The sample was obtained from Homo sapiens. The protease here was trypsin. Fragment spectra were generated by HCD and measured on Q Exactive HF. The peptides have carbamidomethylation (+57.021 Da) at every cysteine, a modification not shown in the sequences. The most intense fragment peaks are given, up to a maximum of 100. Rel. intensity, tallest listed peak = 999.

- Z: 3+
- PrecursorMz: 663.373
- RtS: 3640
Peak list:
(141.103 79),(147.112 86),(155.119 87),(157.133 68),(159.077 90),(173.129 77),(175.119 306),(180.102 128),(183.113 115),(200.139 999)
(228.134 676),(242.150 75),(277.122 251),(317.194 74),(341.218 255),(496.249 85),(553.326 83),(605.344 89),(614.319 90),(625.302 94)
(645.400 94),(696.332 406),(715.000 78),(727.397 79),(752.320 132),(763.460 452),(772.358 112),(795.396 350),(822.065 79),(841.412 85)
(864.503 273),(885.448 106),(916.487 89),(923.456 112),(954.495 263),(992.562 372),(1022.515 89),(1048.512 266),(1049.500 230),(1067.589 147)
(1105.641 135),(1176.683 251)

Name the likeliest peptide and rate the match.
- NLINATNAALQTPLHVAAR	secure, 99%

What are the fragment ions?
175.119 y(1), 200.139 a(2), 228.134 b(2), 242.150 int(LQ), 317.194 y(3), 341.218 b(3), 763.460 y(7), 795.396 b(8)-NH3, 864.503 y(8), 992.562 y(9), 1105.641 y(10), 1176.683 y(11)